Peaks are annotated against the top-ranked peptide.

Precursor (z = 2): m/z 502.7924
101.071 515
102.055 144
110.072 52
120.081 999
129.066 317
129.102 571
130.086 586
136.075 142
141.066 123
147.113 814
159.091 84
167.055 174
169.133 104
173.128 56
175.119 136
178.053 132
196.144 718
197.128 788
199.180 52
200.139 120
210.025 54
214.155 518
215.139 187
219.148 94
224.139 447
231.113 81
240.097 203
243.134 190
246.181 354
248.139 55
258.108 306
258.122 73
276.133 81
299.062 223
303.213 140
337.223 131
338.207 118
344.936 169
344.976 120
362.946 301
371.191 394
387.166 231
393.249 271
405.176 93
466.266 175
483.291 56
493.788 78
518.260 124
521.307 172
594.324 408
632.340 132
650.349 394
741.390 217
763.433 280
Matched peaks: {"y1": 147.113, "y2": 246.181, "y3": 393.249, "y4": 521.307, "y5": 650.349, "y6": 763.433, "y1-H2O": 129.102, "y1-NH3": 130.086, "y5-H2O": 632.340, "b2-H2O": 224.139, "b3-H2O": 337.223, "b3-NH3": 338.207, "b4-H2O": 466.266, "b5-H2O": 594.324, "b6-H2O": 741.390, "a1": 101.071, "a2": 214.155, "precursor-H2O++": 493.788, "LE-CO internal": 215.139, "EQ-H2O internal": 240.097, "LE internal": 243.134, "QF-CO internal": 248.139, "EQ internal": 258.108, "QF internal": 276.133, "LEQ internal": 371.191, "EQF-H2O internal": 387.166, "EQF internal": 405.176, "LEQF internal": 518.260, "immonium E": 102.055, "immonium F": 120.081}
Assignment: QLLEQFVK (confidence 0.99)
Mods: none
Formula: C47H77N11O13
Theoretical neutral mass: 1003.5702 Da
Precursor mass error: +0.0 ppm
Explained intensity: 68%
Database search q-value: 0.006
Source protein: 2-hydroxyacyl-CoA lyase 1 (Hacl1, Q8CHM7)
Neutral mass: 1003.570 Da
Order not fixed by the main ion series: Q1-L2

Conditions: Sample species: Rattus norvegicus. Protease: trypsin.